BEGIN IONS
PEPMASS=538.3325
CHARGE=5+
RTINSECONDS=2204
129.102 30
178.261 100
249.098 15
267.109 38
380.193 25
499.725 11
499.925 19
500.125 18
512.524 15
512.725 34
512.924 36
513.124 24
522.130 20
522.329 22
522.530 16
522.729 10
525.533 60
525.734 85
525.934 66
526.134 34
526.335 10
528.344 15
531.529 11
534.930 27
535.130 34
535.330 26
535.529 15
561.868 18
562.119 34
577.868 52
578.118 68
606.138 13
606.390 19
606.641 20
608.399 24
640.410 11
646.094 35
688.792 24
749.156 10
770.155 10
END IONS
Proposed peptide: [Acetyl]-SHLPM[Oxidation]KLLRKKIEKRNLKLRQ
Certainty: strong, 90%
Other candidates: none found
Calculated mass: 2686.6269 Da
Intensity explained: 57%
Source protein: ATP-dependent RNA helicase DDX18 (DDX18, Q9NVP1)
Protein positions: 2-22
Species: Homo sapiens
Residues the ladder does not order: P4-M5, L8-E13, K14-Q21
Peaks accounted for: y8++ = 528.34; y14+++ = 608.40; y15+++ = 646.09; y16+++ = 688.79; y18+++ = 770.16; y20^5 = 512.52; b2+ = 267.11; b3+ = 380.19; y5-NH3+ = 640.41; b2-H2O+ = 249.10; p-CH4SO^5 = 525.53; p-NH3^5 = 534.93; y20^5 13C = 512.73; y20^5 13C2 = 512.92; y20^5 13C3 = 513.12; p-CH4SO^5 13C = 525.73; p-CH4SO^5 13C2 = 525.93; p-CH4SO^5 13C3 = 526.13; p-NH3^5 13C = 535.13; p-NH3^5 13C2 = 535.33; p-NH3^5 13C3 = 535.53

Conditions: Species: Homo sapiens. Conditions of this sample: material: brain tumor tissue; clinical group: medulloblastoma; extract: HLA class II immunoprecipitation (Tü39 and L243). No protease was used to prepare these peptides. Spectra were acquired by HCD fragmentation; the instrument was Orbitrap Fusion Lumos.